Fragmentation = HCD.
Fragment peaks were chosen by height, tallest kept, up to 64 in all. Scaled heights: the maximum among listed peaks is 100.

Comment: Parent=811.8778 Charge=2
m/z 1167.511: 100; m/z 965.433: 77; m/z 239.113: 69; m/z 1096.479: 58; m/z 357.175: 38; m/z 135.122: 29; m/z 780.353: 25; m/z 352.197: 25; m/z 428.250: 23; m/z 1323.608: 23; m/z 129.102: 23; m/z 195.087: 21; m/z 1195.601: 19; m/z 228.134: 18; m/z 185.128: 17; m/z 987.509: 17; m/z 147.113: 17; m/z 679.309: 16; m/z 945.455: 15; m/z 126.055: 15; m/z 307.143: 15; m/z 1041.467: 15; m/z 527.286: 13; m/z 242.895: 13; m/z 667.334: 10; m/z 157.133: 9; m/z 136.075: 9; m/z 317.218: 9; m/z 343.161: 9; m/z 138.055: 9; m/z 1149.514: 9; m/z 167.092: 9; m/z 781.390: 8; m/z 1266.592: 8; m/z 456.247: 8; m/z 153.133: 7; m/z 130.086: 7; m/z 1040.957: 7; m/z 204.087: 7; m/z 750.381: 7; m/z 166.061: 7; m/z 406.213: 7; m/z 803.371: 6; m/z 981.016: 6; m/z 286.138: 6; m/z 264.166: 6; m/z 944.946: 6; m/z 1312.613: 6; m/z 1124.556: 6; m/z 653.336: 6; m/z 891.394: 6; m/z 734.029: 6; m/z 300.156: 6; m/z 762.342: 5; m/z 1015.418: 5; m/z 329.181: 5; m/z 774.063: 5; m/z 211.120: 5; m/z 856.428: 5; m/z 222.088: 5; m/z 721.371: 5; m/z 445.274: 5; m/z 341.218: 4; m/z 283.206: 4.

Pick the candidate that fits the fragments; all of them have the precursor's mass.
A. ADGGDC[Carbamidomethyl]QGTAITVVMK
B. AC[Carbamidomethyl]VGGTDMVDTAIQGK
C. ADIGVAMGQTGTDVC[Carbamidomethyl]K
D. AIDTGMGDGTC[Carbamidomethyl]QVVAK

ADIGVAMGQTGTDVC[Carbamidomethyl]K (C). The b and y ions that match come to 1 for A, 2 for B, 14 for C and 5 for D.

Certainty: 0.99
Ion assignments: y1 = 147.113, y2 = 307.143, y3 = 406.213, y6 = 679.309, y7 = 780.353, y9 = 965.433, y10 = 1096.479, y11 = 1167.511, y12 = 1266.592, y13 = 1323.608, b3 = 300.156, b4 = 357.175, b5 = 456.247, b6 = 527.286, y1-H2O = 129.102, y1-NH3 = 130.086, y7-H2O = 762.342, y8-NH3 = 891.394, y11-H2O = 1149.514, a4 = 329.181, a5 = 428.250, prec-NH3++ = 803.371, internal GVA = 228.134, internal DIG = 286.138, internal IGVA = 341.218